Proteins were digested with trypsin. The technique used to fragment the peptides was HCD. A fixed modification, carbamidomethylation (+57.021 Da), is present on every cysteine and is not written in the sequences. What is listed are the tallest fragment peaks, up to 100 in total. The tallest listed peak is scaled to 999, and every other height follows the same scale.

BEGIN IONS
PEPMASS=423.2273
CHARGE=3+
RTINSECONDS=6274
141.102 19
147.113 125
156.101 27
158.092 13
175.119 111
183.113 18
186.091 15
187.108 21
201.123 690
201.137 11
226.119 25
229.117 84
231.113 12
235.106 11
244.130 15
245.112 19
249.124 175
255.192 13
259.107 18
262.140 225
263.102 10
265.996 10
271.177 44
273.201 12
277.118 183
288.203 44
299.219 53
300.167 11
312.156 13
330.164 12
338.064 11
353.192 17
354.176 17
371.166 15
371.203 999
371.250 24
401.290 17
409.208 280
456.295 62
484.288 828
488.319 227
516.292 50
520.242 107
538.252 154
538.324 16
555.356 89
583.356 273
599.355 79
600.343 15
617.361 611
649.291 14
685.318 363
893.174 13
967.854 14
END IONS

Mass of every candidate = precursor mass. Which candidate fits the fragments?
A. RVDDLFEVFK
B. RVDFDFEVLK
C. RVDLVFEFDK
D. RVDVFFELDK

C, i.e. RVDLVFEFDK. Counting the matched b and y ions gives 2 for A, 2 for B, 8 for C and 3 for D.

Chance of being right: 99%
Explained peaks:
147.113  y1
201.123  internal DL-28
229.117  internal DL
235.106  internal FD-28
244.130  y2-18
245.112  y2-17
249.124  internal FE-28
259.107  internal FE-18
262.140  y2
263.102  internal FD
277.118  internal FE
353.192  b3-18
354.176  b3-17
371.203  b3
409.208  y3
456.295  a4
484.288  b4
520.242  y4-18
538.252  y4
583.356  b5
685.318  y5